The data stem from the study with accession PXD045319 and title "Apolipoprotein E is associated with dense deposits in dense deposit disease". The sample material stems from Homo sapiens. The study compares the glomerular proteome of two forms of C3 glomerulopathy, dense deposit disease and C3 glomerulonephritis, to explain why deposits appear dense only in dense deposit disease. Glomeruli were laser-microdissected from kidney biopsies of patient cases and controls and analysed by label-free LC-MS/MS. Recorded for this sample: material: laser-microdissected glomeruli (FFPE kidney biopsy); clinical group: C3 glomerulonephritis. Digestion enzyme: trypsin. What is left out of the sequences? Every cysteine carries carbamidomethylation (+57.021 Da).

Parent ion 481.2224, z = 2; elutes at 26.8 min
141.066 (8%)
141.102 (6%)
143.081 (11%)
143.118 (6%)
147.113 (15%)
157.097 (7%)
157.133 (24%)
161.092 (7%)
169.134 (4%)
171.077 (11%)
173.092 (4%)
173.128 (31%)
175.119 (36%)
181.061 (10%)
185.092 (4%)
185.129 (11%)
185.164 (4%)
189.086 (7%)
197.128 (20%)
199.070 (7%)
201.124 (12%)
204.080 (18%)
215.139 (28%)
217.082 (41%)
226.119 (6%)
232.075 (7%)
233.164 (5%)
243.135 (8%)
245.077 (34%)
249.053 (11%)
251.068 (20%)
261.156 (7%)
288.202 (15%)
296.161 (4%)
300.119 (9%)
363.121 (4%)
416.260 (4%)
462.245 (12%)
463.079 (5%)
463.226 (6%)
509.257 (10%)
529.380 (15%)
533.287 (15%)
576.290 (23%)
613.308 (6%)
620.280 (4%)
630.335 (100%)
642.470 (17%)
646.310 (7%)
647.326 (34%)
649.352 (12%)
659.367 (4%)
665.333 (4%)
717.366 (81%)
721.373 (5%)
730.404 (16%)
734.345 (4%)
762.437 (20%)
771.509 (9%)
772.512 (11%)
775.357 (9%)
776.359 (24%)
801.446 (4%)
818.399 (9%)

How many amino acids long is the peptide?
Length: 8 residues.

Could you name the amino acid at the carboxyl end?
Residue: arginine (R).

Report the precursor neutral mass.
From (m/z − 1.00728) × 2 we get 960.430 Da.

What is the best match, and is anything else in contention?
DESPATWR (prob. 99%)

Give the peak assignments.
y1 = 175.119, a2 = 217.082, b2 = 245.077, y3 = 462.245, y4 = 533.287, y5-NH3 = 613.308, y5 = 630.335, y6 = 717.366

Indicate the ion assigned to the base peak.
m/z 630.335, ion y5, the last 5 residues (PATWR), charge 1+.